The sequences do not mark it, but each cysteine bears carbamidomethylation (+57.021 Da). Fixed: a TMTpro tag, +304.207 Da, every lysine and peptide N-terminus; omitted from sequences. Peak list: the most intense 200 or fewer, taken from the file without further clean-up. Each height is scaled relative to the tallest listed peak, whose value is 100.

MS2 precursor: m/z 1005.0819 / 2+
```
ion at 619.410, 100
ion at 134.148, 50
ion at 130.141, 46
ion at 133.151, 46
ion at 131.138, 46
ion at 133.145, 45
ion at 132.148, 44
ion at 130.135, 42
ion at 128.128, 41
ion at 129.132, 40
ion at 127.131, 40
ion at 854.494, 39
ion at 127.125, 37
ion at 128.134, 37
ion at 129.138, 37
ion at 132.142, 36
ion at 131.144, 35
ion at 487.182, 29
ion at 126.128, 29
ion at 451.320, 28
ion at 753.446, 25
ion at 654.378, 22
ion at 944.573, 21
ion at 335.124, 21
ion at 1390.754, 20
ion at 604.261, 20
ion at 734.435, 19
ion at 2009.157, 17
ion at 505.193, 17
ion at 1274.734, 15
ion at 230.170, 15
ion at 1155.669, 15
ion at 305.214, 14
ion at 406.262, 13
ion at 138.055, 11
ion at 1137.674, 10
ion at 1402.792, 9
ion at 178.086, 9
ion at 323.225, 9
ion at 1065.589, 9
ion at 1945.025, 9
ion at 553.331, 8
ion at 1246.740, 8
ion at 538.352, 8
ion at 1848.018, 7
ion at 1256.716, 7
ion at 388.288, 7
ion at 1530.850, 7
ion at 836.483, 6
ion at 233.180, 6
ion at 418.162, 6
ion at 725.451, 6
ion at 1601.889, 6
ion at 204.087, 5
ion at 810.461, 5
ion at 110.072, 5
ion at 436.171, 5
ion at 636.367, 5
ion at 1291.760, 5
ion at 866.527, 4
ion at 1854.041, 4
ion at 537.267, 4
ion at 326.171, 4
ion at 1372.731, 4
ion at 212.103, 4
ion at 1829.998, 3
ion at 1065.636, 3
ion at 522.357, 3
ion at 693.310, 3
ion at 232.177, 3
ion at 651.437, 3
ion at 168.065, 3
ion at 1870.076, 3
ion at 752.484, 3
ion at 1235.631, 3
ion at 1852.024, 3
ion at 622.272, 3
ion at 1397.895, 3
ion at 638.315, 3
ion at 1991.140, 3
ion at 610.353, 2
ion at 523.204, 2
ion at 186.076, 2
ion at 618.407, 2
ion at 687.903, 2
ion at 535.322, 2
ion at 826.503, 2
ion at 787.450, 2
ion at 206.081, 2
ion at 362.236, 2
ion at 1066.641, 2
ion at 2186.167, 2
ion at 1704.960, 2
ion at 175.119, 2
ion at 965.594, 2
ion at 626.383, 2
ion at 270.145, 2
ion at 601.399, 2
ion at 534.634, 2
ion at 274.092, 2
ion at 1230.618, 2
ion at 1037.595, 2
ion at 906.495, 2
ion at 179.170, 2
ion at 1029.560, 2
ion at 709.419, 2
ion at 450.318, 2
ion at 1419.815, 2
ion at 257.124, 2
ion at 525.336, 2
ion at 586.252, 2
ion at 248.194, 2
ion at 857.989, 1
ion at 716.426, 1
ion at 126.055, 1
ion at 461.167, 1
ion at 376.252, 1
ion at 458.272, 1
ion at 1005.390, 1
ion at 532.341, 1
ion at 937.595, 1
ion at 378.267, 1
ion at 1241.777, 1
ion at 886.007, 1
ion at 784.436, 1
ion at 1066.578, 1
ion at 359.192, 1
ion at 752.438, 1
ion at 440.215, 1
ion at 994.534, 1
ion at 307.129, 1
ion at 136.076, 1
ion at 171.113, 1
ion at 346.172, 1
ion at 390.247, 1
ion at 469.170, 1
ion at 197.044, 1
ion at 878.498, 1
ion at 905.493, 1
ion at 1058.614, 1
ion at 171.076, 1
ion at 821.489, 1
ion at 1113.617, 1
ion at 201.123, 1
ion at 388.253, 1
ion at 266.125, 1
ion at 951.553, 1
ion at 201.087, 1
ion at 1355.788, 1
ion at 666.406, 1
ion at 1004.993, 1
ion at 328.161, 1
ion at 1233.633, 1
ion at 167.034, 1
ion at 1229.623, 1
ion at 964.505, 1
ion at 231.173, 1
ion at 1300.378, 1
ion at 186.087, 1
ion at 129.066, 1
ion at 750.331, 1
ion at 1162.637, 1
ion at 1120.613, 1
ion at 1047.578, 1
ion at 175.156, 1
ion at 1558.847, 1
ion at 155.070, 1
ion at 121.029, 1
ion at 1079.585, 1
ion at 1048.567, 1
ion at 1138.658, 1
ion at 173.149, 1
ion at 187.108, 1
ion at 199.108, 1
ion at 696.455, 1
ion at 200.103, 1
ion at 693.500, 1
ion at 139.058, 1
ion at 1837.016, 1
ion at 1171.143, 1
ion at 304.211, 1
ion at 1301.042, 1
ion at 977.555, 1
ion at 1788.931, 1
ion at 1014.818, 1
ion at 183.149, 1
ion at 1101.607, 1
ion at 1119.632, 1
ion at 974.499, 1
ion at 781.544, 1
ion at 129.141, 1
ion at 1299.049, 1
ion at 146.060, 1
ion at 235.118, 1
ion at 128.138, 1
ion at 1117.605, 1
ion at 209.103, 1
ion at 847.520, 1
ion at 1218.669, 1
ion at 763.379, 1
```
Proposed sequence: TFTVTPNPLDPAK, 99%
Mass error: +0.1 ppm | Matched intensity: 72% | Bond coverage: 12 of 12 | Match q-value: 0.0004 | Species: Python bivittatus | Observed mass: 2008.149 Da
Annotation:
m/z 451.32: y1+
m/z 522.36: y2+
m/z 619.41: y3+
m/z 734.44: y4+
m/z 847.52: y5+
m/z 944.57: y6+
m/z 1058.61: y7+
m/z 1155.67: y8+
m/z 1256.72: y9+
m/z 1355.79: y10+
m/z 406.26: b1+
m/z 553.33: b2+
m/z 654.38: b3+
m/z 753.45: b4+
m/z 854.49: b5+
m/z 951.55: b6+
m/z 1065.59: b7+
m/z 1162.64: b8+
m/z 1390.75: b10+
m/z 1558.85: b12+
m/z 601.40: y3-H2O+
m/z 716.43: y4-H2O+
m/z 535.32: b2-H2O+
m/z 636.37: b3-H2O+
m/z 836.48: b5-H2O+
m/z 1047.58: b7-H2O+
m/z 1048.57: b7-NH3+
m/z 1372.73: b10-H2O+
m/z 378.27: a1+
m/z 525.34: a2+
m/z 626.38: a3+
m/z 725.45: a4+
m/z 826.50: a5+
m/z 1037.60: a7+
m/z 1530.85: a12+
m/z 2009.16: precursor+
m/z 171.11: int TP-CO
m/z 199.11: int TP
m/z 201.12: int TV
m/z 212.10: int PN
m/z 326.17: int PLD
m/z 440.22: int NPLD
m/z 537.27: int PNPLD
m/z 305.21: cleaved tag
m/z 126.13: reporter ion
m/z 127.13: reporter ion
m/z 127.13: reporter ion
m/z 128.13: reporter ion
m/z 128.13: reporter ion
m/z 128.14: reporter ion
m/z 129.13: reporter ion
m/z 129.14: reporter ion
m/z 129.14: reporter ion
m/z 130.14: reporter ion
m/z 130.14: reporter ion
m/z 131.14: reporter ion
m/z 131.14: reporter ion
m/z 132.14: reporter ion
m/z 132.15: reporter ion
m/z 133.15: reporter ion
m/z 133.15: reporter ion
m/z 134.15: reporter ion

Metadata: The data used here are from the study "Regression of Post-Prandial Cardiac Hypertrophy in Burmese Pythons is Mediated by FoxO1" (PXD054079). The sample comes from Python bivittatus. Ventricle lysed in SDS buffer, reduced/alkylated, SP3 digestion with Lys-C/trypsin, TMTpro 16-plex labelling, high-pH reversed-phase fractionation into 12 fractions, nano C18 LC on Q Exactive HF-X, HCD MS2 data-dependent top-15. Sample details: material: heart ventricle tissue; mixed: pooled feeding timepoints (TMT multiplex). Protease for the digest: trypsin. Spectra from Q Exactive HF-X. Where isotope peaks gave a fragment's charge, it was converted to its singly charged m/z.